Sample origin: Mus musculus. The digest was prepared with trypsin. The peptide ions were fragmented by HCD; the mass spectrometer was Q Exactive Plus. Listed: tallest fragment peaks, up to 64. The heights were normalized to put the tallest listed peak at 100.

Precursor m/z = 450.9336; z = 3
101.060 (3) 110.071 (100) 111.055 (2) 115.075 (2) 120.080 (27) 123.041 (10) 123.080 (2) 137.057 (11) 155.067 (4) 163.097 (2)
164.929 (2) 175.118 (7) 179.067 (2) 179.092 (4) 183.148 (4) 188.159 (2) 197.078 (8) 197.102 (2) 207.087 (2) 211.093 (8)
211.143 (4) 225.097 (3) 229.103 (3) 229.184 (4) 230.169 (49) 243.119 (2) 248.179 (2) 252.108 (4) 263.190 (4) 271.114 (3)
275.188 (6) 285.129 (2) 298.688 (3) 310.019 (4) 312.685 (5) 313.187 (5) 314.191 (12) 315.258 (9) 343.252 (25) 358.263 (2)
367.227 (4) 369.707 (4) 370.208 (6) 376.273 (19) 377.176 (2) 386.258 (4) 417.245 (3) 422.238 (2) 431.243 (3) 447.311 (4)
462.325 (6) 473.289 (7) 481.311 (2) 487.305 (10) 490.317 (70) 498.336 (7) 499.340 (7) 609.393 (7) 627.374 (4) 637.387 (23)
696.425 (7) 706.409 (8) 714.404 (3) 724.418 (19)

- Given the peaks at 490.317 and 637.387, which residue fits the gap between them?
  A gap of 147.070 fits phenylalanine (F), residue mass 147.068.

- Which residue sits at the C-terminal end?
  Residue: lysine (K).

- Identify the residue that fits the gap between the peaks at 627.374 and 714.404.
  Observed difference: 87.030. Matching residue: serine (S). Residue mass: 87.032.

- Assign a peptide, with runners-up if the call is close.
  [+229.1629]-LFFSHNK[+229.1629]
Posterior probability: 0.99

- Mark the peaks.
  110.071,H immonium
490.317,b2
230.169,tag ion
120.080,F immonium
343.252,b1
637.387,b3
376.273,y1
724.418,b4
314.191,y3++
315.258,a1
706.409,b4-H2O
696.425,a4
609.393,a3
473.289,y2-NH3
462.325,a2
627.374,y3
252.108,int(HN)
225.097,int(SH)
431.243,b5++
714.404,y4
197.102,int(SH-CO)
207.087,int(SH-H2O)
358.263,y1-H2O
422.238,b5-H2O++